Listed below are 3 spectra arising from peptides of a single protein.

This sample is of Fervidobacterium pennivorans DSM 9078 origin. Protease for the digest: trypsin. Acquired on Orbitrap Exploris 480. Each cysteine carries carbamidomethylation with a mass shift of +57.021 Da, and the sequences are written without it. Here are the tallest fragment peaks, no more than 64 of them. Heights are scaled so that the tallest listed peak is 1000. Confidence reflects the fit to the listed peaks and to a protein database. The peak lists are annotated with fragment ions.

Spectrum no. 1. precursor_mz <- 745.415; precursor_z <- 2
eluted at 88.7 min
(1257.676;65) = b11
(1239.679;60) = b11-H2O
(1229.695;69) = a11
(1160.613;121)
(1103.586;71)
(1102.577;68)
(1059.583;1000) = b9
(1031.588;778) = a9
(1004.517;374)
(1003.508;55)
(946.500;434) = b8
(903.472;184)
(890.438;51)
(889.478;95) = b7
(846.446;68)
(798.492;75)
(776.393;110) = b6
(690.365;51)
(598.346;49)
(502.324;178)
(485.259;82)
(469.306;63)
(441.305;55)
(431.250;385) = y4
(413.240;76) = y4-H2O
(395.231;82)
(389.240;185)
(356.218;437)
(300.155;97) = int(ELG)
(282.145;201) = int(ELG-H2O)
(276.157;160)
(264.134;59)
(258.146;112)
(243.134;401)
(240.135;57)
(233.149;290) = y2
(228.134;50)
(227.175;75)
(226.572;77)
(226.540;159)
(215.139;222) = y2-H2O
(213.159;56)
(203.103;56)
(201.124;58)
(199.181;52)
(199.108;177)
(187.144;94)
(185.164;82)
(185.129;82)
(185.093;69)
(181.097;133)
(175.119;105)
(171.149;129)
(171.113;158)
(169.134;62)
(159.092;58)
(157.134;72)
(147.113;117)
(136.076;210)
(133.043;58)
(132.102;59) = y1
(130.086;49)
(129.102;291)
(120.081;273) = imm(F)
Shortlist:
#1 IRTFEELGLPTTI - 99%

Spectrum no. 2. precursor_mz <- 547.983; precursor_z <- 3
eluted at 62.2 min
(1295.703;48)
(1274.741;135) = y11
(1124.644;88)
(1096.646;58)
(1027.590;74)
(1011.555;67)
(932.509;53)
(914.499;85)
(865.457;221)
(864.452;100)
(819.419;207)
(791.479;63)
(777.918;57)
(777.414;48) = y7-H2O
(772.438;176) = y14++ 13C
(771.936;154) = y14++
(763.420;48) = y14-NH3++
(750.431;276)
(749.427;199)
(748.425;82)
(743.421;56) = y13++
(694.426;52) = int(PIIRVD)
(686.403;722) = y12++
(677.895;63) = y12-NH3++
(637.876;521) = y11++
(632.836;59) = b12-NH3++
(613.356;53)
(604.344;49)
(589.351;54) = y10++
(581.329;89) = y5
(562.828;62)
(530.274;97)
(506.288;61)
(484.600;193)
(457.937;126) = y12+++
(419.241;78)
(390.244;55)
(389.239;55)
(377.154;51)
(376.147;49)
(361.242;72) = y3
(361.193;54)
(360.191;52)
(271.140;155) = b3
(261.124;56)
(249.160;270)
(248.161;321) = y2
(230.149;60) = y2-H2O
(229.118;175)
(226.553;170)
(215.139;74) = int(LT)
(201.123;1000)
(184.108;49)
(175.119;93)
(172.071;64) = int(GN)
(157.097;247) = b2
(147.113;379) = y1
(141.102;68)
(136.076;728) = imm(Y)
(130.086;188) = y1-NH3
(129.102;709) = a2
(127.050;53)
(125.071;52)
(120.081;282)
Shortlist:
#1 VGNPPIIRVDGYLTK - 99%

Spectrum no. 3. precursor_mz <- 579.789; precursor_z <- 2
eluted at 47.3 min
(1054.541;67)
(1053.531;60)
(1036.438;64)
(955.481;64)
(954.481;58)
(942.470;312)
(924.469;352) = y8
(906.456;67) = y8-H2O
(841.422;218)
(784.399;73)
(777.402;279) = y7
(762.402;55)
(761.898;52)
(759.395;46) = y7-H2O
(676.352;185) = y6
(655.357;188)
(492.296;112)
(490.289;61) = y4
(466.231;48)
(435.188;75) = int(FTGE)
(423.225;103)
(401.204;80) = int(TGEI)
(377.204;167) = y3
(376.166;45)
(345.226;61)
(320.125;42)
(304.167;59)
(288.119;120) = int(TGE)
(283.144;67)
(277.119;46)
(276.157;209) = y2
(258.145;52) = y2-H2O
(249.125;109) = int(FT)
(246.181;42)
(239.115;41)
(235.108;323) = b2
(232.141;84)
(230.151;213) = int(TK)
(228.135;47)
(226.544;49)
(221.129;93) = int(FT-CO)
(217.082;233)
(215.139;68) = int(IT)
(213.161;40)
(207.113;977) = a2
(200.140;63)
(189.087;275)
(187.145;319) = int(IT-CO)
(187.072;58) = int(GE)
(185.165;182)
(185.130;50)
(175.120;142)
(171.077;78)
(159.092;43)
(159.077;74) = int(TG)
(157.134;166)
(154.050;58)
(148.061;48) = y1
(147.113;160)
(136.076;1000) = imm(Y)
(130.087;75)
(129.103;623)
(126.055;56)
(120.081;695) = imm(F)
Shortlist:
#1 AYFTGEITKE - 99%

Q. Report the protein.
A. Pilus retraction protein PilT (Ferpe_0773, H9UBJ7).

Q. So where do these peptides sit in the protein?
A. VGNPPIIRVDGYLTK (23-37), IRTFEELGLPTTI (102-114), AYFTGEITKE (322-331).

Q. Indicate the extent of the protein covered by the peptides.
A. covered=38; length=352 residues; coverage=11%